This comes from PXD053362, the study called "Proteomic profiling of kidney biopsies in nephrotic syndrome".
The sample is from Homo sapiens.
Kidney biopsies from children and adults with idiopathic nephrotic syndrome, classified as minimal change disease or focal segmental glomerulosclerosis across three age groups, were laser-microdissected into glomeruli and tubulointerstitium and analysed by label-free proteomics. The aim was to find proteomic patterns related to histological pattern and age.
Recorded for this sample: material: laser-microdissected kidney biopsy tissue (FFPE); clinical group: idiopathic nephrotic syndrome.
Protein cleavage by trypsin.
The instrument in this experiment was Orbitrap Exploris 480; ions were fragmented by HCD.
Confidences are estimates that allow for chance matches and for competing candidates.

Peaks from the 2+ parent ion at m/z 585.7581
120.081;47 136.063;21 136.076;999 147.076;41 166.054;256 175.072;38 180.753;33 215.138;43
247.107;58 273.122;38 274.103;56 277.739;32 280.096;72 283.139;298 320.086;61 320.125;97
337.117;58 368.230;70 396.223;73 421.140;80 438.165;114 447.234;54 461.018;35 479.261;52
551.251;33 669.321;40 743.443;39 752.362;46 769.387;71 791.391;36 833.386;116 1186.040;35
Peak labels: immonium Y = 136.08; a2 = 147.08; y1 = 166.05; b2 = 175.07; internal-IT = 215.14; y3-CH4SO = 273.12; y2 = 280.10; internal-PGQ = 283.14; b3-H2O = 320.13; y3 = 337.12; internal-PGQI = 396.22; y4-NH3 = 421.14; y4 = 438.17; y5 = 551.25; y8-CH4SO = 769.39; y8 = 833.39
Ranking:
1. SSYPGQITGNM[Oxidation] - confident, 99%
Molecular formula: C48H75N13O19S; Monoisotopic mass: 1169.5023 Da; Precursor error: -0.5 ppm; Bonds covered: 7 of 10; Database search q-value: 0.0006; From protein: Trypsin (P00761); Location: 158-168; Organism: Sus scrofa; Precursor neutral mass: 1169.502 Da; Termini: one end was not made by the enzyme